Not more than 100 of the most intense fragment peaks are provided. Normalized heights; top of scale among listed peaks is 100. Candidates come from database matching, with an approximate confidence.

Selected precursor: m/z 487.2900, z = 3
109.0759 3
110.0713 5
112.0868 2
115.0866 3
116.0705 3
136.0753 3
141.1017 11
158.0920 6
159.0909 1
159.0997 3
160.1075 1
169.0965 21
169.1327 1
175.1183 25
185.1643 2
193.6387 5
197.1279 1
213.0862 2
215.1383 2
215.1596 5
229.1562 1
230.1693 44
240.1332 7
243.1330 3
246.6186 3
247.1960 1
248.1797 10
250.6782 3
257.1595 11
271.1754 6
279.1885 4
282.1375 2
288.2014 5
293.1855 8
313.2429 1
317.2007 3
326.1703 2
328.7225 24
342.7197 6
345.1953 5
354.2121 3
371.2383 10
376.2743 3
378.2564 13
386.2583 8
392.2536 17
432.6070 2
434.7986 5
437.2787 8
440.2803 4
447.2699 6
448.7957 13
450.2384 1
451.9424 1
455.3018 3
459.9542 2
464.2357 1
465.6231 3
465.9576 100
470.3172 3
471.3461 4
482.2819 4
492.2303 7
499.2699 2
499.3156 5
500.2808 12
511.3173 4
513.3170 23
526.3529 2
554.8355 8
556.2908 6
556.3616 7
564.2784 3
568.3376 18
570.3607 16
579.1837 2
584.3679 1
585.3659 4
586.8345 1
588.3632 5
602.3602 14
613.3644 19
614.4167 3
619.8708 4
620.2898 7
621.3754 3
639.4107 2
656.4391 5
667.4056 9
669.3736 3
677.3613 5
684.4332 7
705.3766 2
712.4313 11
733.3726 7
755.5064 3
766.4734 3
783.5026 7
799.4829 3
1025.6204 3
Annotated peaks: 175.12 = y1 +R, 288.20 = y2 +I, 564.28 = y4 +EM[+15.9949], 677.36 = y5 +L, 193.64 = b1^2 +[+229.1629]-R, 229.16 = b2^2 +A, 585.37 = b4 +AG, 293.19 = b4^2, 684.43 = b5 +V, 342.72 = b5^2, 783.50 = b6 +V, 392.25 = b6^2, 448.80 = b7^2 +L, 1025.62 = b8 +E, 513.32 = b8^2, 586.83 = b9^2 +M[+15.9949], 158.09 = y1-NH3, 271.18 = y2-NH3, 371.24 = y3-CH4SO, 500.28 = y4-CH4SO, 613.36 = y5-CH4SO, 712.43 = y6-CH4SO, 440.28 = b2-NH3, 511.32 = b3-NH3, 568.34 = b4-NH3, 667.41 = b5-NH3, 766.47 = b6-NH3, 656.44 = a5, 755.51 = a6, 465.96 = parent-CH4SO^3, 112.09 = imm(R-NH3), 230.17 = whole tag
What it could be: {"[+229.1629]-RAAGVVLEM[+15.9949]IR": "99%"}
Formula: C60[13C]4H115N18[15N]O17S
Monoisotopic mass: 1458.8544 Da
Cleavages seen: 9 of 10
From protein: RuvB-like 2 (Ruvbl2, Q9WTM5)
Species: Mus musculus
Measured neutral mass: 1458.848 Da
Stretches of unproven order: A3-G4

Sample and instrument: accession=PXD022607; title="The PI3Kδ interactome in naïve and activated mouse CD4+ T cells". Sample organism: Mus musculus. Streptavidin pull-down of p110δ-AviTag or control from lysates; in-gel trypsin digestion; TMT10plex labelling; high-pH reversed-phase fractionation; nLC-MS/MS on Q Exactive Plus with HCD. Sample details: material: CD4+ T cell blasts; extract: streptavidin affinity purification; mixed: p110δ-AviTag vs control pull-down, unstimulated vs TCR-stimulated. Digestion: trypsin. Instrument: Q Exactive Plus, HCD.